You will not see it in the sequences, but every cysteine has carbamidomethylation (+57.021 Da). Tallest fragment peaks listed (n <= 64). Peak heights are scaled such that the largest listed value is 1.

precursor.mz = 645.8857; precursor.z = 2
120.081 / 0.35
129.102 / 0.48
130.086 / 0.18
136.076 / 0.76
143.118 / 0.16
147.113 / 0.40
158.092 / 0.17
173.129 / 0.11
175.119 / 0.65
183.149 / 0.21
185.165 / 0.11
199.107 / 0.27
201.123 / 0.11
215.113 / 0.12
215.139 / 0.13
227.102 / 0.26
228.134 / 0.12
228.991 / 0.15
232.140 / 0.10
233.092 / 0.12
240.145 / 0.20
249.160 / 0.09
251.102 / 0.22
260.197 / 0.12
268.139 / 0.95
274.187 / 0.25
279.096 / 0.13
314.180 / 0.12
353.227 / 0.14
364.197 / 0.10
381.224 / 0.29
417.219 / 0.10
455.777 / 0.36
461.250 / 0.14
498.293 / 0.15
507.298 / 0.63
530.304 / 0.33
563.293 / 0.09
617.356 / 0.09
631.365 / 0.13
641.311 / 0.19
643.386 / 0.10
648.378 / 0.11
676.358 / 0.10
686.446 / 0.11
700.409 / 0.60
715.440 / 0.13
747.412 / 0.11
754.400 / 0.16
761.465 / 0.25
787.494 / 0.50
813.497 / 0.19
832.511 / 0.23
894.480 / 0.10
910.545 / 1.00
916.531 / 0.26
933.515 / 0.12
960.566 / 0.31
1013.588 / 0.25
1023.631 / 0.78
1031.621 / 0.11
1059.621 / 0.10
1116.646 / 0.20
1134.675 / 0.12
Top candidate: (pyro)-QRLPLGIAQVGR [high, 99%]
PTMs: cyclisation to pyroglutamate on the N-terminus
Chemical formula: C57H99N19O15
Calculated mass: 1289.7568 Da
Matched intensity: 50%
Cleavages seen: 10 of 11
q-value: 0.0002
Observed mass: 1289.757 Da
Labelled peaks: 158.092 is y1-NH3; 175.119 is y1; 215.113 is y2-NH3; 228.134 is internal QV; 232.140 is y2; 240.145 is a2; 268.139 is b2; 314.180 is y3-NH3; 353.227 is a3; 364.197 is b3-NH3; 381.224 is b3; 455.777 is y9++; 461.250 is b4-NH3; 530.304 is y5; 631.365 is b6-NH3; 643.386 is y6; 648.378 is b6; 700.409 is y7; 761.465 is b7; 813.497 is y8; 832.511 is b8; 910.545 is y9; 960.566 is b9; 1023.631 is y10; 1059.621 is b10; 1116.646 is b11

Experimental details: Sample conditions: organism: Metallosphaera javensis and Candidatus Micrarchaeota ARM-1; material: whole cells; treatment: co-culture with symbiont ARM-1. Enzymatic digestion was performed using trypsin. Tandem mass spectra were obtained on Orbitrap Exploris 480 by means of HCD fragmentation.